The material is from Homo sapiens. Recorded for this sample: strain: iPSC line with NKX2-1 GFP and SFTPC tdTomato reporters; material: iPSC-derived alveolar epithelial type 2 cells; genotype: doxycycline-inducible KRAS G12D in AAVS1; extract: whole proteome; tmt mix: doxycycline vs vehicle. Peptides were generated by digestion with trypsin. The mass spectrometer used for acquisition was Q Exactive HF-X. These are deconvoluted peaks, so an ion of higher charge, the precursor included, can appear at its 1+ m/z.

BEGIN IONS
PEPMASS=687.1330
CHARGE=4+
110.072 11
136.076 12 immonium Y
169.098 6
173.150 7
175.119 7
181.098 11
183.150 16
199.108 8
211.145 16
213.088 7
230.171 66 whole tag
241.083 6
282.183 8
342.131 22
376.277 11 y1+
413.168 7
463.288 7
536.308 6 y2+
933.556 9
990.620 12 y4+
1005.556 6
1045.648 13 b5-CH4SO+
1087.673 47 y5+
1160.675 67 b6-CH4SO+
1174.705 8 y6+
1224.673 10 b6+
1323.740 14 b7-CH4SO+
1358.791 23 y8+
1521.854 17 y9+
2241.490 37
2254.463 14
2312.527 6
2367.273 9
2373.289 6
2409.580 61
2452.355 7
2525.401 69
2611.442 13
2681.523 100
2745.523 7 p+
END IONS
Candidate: (+229.16)-M(+15.99)LFK(+229.16)DDYPSSPPK(+229.16)C(+57.02)K(+229.16)
Reliability: 99%
Alternatives: n/a
Mods: a TMT 6/10/11-plex tag on the N-terminus, oxidation on M1, a TMT 6/10/11-plex tag on K4, a TMT 6/10/11-plex tag on K13, carbamidomethylation on C14 and a TMT 6/10/11-plex tag on K15
Elemental formula: C113[13C]16H205N23[15N]4O33S2
Precursor mass error: -0.9 ppm
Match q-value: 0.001
Protein: SUMO-conjugating enzyme UBC9 (UBE2I, P63279)
Protein positions: 62-76
Species: Homo sapiens
Residues the ladder does not order: M1-D6, P8-S9, P12-K13